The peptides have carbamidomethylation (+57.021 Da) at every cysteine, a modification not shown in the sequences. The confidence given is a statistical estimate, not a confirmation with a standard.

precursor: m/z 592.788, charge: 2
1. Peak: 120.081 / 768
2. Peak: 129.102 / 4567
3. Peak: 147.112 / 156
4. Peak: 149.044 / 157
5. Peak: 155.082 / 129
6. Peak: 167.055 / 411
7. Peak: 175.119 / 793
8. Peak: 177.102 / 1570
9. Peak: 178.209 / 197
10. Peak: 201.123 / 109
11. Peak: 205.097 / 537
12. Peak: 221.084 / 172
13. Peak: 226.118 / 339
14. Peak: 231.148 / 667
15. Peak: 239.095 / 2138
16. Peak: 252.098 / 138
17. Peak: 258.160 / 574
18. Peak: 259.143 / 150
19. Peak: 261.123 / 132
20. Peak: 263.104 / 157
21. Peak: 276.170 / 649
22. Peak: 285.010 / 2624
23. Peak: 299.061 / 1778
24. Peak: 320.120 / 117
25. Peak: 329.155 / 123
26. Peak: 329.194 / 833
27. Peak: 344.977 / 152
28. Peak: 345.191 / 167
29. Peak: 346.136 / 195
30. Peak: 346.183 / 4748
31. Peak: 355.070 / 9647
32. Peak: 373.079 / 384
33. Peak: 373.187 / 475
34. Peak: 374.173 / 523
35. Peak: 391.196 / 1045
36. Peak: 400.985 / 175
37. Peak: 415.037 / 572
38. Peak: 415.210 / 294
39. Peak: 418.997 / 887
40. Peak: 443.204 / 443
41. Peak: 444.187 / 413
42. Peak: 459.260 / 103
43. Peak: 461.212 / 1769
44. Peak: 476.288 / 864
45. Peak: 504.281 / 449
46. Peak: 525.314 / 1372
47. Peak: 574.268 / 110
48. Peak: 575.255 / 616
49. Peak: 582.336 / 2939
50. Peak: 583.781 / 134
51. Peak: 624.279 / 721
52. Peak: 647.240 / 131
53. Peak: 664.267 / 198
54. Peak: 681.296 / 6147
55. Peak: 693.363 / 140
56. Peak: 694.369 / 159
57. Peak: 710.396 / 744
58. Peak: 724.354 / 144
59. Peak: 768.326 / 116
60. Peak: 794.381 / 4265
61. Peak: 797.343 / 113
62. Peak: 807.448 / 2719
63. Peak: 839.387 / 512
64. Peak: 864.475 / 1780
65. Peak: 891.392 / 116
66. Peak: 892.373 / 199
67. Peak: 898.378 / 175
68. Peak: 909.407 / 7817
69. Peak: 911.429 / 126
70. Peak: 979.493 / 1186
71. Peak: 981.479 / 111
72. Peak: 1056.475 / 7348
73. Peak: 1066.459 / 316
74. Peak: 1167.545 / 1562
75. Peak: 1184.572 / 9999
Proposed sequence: KFDIGYN(+0.98)GNR (very high, 99%)
PTMs: deamidation on N7 | Monoisotopic mass: 1183.5622 Da | Backbone bonds with an ion: 8 of 9 | Residues whose order the peaks leave open: G8-N9
Peak assignments: {"y1": 175.12, "y3": 346.18, "y4": 461.21, "y5": 624.28, "y6": 681.30, "y7": 794.38, "y8": 909.41, "y9": 1056.48, "b2": 276.17, "b3": 391.20, "b4": 504.28, "b6": 724.35, "b7": 839.39, "y3-NH3": 329.16, "y4-NH3": 444.19, "y6-NH3": 664.27, "y8-H2O": 891.39, "y8-NH3": 892.37, "b2-H2O": 258.16, "b2-NH3": 259.14, "b3-H2O": 373.19, "b3-NH3": 374.17, "a4": 476.29, "precursor-H2O 2+": 583.78, "precursor": 1184.57, "int(FD)": 263.10, "F immonium": 120.08}

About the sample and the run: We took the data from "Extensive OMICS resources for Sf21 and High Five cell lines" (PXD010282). Species in the dataset: Spodoptera frugiperda and Trichoplusia ni. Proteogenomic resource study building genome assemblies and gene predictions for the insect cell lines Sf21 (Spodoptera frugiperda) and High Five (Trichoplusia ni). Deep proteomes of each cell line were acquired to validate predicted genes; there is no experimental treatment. The sample: strain: High Five; material: cells; extract: tryptic peptides, high pH reversed-phase prefractionated; method: MaxQuant Andromeda peak list, HCD FTMS. The digest was prepared with trypsin. The peak lists were processed by MaxQuant, which moves fragments of known charge to their 1+ m/z.